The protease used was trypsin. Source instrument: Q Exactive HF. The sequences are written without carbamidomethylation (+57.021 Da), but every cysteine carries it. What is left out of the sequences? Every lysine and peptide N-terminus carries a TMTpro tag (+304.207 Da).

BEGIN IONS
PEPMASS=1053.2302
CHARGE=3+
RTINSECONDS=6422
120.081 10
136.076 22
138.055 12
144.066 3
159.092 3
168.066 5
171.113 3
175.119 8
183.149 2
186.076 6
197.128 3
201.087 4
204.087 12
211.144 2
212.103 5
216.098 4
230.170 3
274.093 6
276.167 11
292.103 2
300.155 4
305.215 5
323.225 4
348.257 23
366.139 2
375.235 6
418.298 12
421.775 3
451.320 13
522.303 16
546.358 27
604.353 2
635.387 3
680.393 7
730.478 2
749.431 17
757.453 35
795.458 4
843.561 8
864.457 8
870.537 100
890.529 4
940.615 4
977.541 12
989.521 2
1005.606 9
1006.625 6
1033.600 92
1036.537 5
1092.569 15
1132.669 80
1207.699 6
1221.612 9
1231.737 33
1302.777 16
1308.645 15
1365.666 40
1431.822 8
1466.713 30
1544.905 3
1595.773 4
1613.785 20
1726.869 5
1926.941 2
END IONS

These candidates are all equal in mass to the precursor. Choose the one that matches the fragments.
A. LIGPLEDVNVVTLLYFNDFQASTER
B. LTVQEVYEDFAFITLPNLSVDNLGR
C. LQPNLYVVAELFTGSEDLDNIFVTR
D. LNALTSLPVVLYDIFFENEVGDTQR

C fits best. Matching b and y ions: 2 for A, 3 for B, 26 for C and 3 for D.

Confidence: high, 99%
Labelled peaks: immonium F 120.081 | immonium Y 136.076 | internal-VA 171.113 | y1 175.119 | internal-AE 201.087 | internal-PN 212.103 | y2 276.167 | internal-VAE 300.155 | cleaved tag 305.215 | y3 375.235 | b1 418.298 | y4 522.303 | b2 546.358 | y5 635.387 | y6 749.431 | b4 757.453 | y7 864.457 | b5 870.537 | y8 977.541 | a6 1005.606 | b6 1033.600 | y9 1092.569 | b7 1132.669 | y10 1221.612 | b8 1231.737 | b9 1302.777 | y11 1308.645 | y12 1365.666 | b10 1431.822 | y13 1466.713 | b11 1544.905 | y14-18 1595.773 | y14 1613.785 | y15 1726.869 | y17 1926.941